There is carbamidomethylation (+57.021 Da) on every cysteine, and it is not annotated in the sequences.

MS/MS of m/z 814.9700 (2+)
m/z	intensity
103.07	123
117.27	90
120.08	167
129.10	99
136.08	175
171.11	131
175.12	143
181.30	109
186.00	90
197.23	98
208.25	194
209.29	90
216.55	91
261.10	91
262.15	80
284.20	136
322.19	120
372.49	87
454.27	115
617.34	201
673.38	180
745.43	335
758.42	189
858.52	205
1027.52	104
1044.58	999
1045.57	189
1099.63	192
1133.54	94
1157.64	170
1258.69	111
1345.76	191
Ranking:
  LGLSTLGELKQNLSR	99%
Modifications: none | Molecular formula: C70H125N21O23 | Monoisotopic mass: 1627.9257 Da | Mass error: -0.2 ppm | Share of listed intensity explained: 59% | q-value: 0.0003 | Protein: Tumor protein D54 (TPD52L2, O43399) | Residues: 81-95 | Taxon: Homo sapiens | Neutral mass: 1627.925 Da | Order not fixed by the main ion series: G7-E8, Q11-L13
Annotation: {"175.12": "y1", "262.15": "y2", "617.34": "y5", "745.43": "y6", "858.52": "y7", "1044.58": "y9", "1157.64": "y10", "1258.69": "y11", "1345.76": "y12", "673.38": "y12^2", "758.42": "y14^2", "171.11": "b2", "284.20": "b3", "454.27": "b5-H2O"}

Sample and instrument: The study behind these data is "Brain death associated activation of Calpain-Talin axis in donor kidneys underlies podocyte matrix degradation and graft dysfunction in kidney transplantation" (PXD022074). Organism: Homo sapiens. The sample: run type: fraction series; material: kidney cortex biopsy, pooled; fraction: gel slice 18. Enzymatic digestion was performed using trypsin. Measurements were performed with Q Exactive HF as the instrument.